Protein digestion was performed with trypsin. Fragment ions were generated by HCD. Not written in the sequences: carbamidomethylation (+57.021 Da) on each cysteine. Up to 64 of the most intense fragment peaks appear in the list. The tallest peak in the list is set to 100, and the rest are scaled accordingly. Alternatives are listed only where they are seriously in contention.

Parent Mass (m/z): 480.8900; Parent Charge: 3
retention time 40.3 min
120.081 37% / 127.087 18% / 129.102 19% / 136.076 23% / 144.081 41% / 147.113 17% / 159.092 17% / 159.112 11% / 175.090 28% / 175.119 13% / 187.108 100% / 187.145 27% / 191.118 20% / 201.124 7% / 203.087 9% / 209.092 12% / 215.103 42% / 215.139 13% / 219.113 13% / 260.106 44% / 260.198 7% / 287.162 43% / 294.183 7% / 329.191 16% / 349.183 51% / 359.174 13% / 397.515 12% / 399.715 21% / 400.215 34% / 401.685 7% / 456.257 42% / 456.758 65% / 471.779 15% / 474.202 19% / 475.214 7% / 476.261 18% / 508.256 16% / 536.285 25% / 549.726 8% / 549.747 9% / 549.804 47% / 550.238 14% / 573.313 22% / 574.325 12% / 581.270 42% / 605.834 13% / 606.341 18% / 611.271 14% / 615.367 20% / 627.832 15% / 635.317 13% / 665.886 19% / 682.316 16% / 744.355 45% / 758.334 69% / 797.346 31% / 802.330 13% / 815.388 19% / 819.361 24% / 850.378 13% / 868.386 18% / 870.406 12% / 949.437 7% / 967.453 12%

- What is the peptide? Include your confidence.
  DVMQVAN(deam)TTMSSR
P(correct): 90%

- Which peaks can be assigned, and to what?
  175.119 is y1 | 187.108 is a2 | 215.103 is b2 | 349.183 is y3 | 359.174 is int. VMQ | 474.202 is b4 | 475.214 is prec-NH3³⁺ | 581.270 is y5 | 682.316 is y6 | 797.346 is y7 | 850.378 is y8-H2O | 868.386 is y8 | 949.437 is y9-H2O | 967.453 is y9

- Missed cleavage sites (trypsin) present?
  None.

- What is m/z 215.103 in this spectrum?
  m/z 215.103 is identified as b2, representing the first 2 residues (DV), charge 1+.

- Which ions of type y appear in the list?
  y1, y3, y5, y6, y7, y8 and y9.